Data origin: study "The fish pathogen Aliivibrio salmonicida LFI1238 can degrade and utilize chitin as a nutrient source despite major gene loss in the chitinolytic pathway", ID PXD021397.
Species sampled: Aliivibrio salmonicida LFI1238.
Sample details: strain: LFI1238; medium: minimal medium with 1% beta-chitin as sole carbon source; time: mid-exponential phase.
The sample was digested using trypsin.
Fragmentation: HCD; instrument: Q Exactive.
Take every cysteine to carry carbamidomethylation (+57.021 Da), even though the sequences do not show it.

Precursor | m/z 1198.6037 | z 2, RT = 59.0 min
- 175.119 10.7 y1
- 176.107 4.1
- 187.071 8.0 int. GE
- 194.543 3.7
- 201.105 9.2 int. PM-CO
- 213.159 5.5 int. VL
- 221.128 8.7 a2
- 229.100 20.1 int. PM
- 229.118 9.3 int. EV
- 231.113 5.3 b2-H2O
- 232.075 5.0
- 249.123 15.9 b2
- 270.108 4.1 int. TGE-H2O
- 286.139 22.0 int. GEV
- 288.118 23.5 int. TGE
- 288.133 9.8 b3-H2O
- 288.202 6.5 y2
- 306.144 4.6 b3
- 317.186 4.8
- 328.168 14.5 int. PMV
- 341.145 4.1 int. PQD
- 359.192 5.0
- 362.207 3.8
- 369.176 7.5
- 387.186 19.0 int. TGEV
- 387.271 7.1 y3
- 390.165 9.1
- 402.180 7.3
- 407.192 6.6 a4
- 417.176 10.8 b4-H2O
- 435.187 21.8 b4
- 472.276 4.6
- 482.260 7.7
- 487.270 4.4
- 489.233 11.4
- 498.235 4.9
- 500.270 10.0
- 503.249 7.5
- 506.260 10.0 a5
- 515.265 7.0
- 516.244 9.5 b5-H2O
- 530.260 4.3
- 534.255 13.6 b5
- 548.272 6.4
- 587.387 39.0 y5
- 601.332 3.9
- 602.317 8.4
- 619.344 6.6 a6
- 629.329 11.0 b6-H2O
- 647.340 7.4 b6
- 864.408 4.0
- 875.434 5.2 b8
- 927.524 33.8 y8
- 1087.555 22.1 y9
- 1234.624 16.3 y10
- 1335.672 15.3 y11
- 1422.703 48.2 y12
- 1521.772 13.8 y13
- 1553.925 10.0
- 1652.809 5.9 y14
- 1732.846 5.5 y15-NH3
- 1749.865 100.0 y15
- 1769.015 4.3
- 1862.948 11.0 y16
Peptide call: FTGEVLPMVSTFCPQDSIVLR
Match confidence: firm, 99%
Also possible: -
Calculated monoisotopic mass: 2395.1916 Da
Mass error: +0.5 ppm
Matched intensity: 81%
Bond coverage: 16 of 20
Protein: Aminotransferase (VSAL_II0078, B6EQ64)
Location: 202-222
Taxon: Aliivibrio salmonicida